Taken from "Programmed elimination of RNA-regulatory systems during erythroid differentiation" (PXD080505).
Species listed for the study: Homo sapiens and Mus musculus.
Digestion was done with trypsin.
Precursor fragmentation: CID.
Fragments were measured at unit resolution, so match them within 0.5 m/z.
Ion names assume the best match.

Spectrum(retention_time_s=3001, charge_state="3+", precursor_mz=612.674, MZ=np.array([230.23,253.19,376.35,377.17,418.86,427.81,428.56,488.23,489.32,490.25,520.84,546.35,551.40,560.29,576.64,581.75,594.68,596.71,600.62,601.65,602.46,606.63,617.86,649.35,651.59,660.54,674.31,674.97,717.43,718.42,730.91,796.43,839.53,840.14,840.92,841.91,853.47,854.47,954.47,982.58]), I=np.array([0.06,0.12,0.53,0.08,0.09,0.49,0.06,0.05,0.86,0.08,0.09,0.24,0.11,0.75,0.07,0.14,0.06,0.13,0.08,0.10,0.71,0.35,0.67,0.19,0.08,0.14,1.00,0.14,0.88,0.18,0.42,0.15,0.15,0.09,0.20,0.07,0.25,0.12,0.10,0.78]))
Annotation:
| m/z | ion |
|---|---|
| 376.35 | y1 +K[+229.1629] |
| 489.32 | y2 +L |
| 602.46 | y3 +L |
| 717.43 | y4 +D |
| 520.84 | y7 2+ +GEH |
| 594.68 | y8 2+ +F |
| 651.59 | y9 2+ +N |
| 649.35 | b4 |
| 796.43 | b5 +F |
| 853.47 | b6 +G |
| 982.58 | b7 +E |
| 560.29 | b8 2+ +H |
| 617.86 | b9 2+ +D |
| 674.31 | b10 2+ +L |
| 730.91 | b11 2+ +L |
| 551.40 | b8-H2O 2+ |
| 606.63 | prec-H2O 3+ |
| 377.17 | y1 13C |
| 490.25 | y2 13C |
| 718.42 | y4 13C |
Leading candidate: [+229.1629]-YAANFGEHDLLK[+229.1629]
Certainty: 99%
PTMs: a TMT 6/10/11-plex tag on the N-terminus and a TMT 6/10/11-plex tag on K12
Backbone bonds with an ion: 9 of 11
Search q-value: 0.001
Precursor neutral mass: 1835.000 Da
Order not shown by the fragments: Y1-A3